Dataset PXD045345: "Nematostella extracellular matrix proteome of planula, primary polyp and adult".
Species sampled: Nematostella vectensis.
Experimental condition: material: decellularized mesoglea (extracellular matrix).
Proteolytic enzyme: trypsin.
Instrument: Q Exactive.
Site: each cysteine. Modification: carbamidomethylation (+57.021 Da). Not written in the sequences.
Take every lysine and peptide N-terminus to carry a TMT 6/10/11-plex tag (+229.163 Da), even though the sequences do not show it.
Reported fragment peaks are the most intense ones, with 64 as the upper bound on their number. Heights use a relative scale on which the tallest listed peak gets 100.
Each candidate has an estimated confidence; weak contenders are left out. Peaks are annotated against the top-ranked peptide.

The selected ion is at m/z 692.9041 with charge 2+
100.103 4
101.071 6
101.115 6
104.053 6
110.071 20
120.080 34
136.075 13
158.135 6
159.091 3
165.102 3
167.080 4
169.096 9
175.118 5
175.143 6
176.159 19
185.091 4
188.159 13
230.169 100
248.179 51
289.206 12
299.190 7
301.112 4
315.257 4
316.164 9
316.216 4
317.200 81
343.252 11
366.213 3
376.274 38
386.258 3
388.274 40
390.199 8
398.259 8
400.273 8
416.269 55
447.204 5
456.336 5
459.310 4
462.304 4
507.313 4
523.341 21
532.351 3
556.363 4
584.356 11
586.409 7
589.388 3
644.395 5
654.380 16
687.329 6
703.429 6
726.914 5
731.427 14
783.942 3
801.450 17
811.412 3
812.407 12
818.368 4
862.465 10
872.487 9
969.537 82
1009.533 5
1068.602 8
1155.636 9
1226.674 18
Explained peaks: M immonium (104.053) | F immonium (120.080) | int(PA) (169.096) | whole tag (230.169) | a1 (289.206) | int(PAF) (316.164) | b1 (317.200) | y1 (376.274) | a2 (388.274) | b2-18 (398.259) | b2 (416.269) | int(PAFM) (447.204) | y2 (523.341) | a4 (556.363) | b4 (584.356) | y3 (654.380) | a5 (703.429) | b5 (731.427) | y4 (801.450) | b6 (862.465) | y5 (872.487) | y6 (969.537) | b7 (1009.533) | y7 (1068.602)
Interpretation: SVPAFMFK (secure, 99%)
Elemental formula: C61[13C]8H107N11[15N]2O14S
Mass error: -3.9 ppm
Share of listed intensity explained: 66%
Cleavages seen: 7 of 7
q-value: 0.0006
Protein match: FCS-type domain-containing protein (NEMVEDRAFT_v1g95089, A7RVM8)
Residues: 105-112